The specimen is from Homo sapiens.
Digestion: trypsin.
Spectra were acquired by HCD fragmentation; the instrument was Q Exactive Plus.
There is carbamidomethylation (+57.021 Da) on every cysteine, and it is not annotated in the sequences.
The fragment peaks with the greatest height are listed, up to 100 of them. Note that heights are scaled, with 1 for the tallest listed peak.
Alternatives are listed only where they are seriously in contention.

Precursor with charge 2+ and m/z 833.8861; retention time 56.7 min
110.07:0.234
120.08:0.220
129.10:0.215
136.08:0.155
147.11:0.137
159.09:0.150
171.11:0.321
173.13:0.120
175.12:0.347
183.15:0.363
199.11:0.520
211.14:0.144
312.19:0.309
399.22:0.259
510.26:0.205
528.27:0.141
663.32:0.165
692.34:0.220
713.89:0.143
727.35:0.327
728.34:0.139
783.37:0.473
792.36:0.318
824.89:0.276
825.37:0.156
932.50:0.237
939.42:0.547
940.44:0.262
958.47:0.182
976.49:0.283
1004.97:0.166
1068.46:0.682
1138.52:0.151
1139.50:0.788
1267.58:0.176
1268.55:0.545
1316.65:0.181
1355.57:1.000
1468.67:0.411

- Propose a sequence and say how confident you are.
  1. TPLSEAEFEEIMN(+0.98)R	95%

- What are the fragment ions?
  175.12 y1 | 663.32 y5 | 792.36 y6 | 939.42 y7 | 1068.46 y8 | 1139.50 y9 | 1268.55 y10 | 1355.57 y11 | 1468.67 y12 | 783.37 y13²⁺ | 199.11 b2 | 312.19 b3 | 399.22 b4 | 528.27 b5 | 728.34 b7 | 510.26 b5-H2O | 171.11 a2 | 824.89 precursor-H2O²⁺ | 825.37 precursor-NH3²⁺ | 183.15 int. PL-CO | 211.14 int. PL | 120.08 Imm-F

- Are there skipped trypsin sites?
  No, none.